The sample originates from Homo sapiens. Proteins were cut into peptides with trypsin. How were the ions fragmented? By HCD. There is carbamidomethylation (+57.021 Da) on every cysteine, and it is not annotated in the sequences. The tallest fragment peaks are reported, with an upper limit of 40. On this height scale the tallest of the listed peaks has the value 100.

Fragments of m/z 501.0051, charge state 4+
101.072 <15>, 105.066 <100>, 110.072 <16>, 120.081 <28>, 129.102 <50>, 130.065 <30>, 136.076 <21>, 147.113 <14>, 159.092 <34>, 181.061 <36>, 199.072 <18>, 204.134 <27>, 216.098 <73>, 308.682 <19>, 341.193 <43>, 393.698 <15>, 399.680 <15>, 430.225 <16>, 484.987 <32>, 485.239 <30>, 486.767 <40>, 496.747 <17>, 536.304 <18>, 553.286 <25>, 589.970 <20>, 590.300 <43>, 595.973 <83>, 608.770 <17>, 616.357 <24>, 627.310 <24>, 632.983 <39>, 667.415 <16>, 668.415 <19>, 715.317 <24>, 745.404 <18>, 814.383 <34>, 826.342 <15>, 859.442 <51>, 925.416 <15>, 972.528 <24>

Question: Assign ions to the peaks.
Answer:
m/z 595.973: y14^3
m/z 216.098: b2
m/z 859.442: y7
m/z 129.102: y1-18
m/z 341.193: y3
m/z 486.767: y8^2
m/z 159.092: Imm-W
m/z 120.081: Imm-F
m/z 204.134: y2
m/z 553.286: y13^3
m/z 972.528: y8
m/z 616.357: y5
m/z 308.682: y5^2
m/z 536.304: y9^2
m/z 745.404: y6
m/z 199.072: b2-17
m/z 496.747: precursor-17^4
m/z 430.225: y7^2
m/z 110.072: Imm-H
m/z 101.072: Imm-Q
m/z 147.113: y1

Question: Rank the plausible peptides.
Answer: SQQERDWVLNEFKHGK (secure)

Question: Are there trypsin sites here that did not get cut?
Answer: 2 in total, after R5 and K13.

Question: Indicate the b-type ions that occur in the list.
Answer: b2.

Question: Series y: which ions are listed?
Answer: y1, y2, y3, y5, y6, y7, y8, y9, y13 and y14.

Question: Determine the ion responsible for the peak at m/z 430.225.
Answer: The annotation at m/z 430.225 is y7^2, which stands for the last 7 residues (NEFKHGK), charge 2+.